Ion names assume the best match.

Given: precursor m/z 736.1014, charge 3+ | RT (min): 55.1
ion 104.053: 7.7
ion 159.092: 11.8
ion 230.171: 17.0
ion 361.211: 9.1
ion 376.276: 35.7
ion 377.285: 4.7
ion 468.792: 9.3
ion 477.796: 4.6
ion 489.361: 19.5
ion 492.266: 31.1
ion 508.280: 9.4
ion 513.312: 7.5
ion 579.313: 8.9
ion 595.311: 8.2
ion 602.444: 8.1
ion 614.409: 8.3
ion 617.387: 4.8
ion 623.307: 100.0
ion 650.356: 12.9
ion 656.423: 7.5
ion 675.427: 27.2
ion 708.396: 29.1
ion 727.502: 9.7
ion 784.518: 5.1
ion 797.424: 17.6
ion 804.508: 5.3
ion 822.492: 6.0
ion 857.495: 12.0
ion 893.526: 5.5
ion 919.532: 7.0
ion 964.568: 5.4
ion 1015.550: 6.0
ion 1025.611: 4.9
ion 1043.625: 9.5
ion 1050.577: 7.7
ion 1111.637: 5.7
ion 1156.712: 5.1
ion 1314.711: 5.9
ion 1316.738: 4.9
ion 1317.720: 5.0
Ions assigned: 376.276 [y_1 +K[+229.1629]], 489.361 [y_2 +L], 602.444 [y_3 +L], 804.508 [y_5 +SD], 919.532 [y_6 +D], 1050.577 [y_7 +M], 614.409 [b_4], 727.502 [b_5 +I], 784.518 [b_6 +G], 1043.625 [b_9 +TSA], 1156.712 [b_10 +I], 1025.611 [b_9-H2O], 104.053 [immonium M], 230.171 [tag ion]
Candidate: [+229.1629]-LLSAIGTSAIMDSDLLK[+229.1629], 0.99
Modified residues: a TMT 6/10/11-plex tag on the N-terminus and a TMT 6/10/11-plex tag on K17; Chemical formula: C92[13C]8H174N20[15N]2O30S; Share of listed intensity explained: 29%; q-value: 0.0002; Observed mass: 2205.282 Da
Apparently also in the isolation window: [+229.1629]-MFAAFPTTK[+229.1629] (2+, m/z 736.43): 508.280 [b_2], 650.356 [b_4], 675.427 [y_4], 797.424 [b_5], 822.492 [y_5], 893.526 [y_6], 964.568 [y_7], 1111.637 [y_8]

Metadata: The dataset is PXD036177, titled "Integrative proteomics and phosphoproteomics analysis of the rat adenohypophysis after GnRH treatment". Organism of origin: Rattus norvegicus. Sample details: material: adenohypophysis; multiplexed conditions: negative control and GnRH (gonadorelin) treated. Digestion was done with trypsin. Acquired on Q Exactive HF with HCD.